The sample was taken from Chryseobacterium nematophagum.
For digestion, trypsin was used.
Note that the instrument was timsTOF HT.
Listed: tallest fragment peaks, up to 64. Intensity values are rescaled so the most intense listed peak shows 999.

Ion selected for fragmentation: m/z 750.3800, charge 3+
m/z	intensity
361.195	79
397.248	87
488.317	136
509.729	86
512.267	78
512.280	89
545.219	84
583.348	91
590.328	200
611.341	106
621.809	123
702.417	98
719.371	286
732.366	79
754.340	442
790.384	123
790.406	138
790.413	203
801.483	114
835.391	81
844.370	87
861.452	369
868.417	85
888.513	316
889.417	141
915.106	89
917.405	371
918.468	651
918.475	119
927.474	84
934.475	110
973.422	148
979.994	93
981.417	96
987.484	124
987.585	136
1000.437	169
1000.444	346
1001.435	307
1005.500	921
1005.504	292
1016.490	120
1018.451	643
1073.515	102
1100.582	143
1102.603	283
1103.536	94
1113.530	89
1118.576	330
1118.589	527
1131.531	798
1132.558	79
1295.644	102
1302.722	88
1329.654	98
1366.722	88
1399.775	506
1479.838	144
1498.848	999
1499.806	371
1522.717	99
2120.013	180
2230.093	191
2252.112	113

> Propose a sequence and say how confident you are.
KYGEEFYTILSGAAEEWKK - very strong, 99%

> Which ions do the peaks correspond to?
509.729: b8 2+
590.328: y4
719.371: y5
754.340: b6
790.406: y6
861.452: y7
917.405: b7
918.468: y8
987.484: y9-H2O
1000.444: b8-H2O
1005.500: y9
1018.451: b8
1100.582: y10-H2O
1103.536: a9
1113.530: b9-H2O
1118.589: y10
1131.531: b9

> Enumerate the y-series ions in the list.
y4, y5, y6, y7, y8, y9 and y10.

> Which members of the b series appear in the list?
b6, b7, b8 and b9.

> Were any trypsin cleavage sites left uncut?
Uncut after K1 and K18; total 2.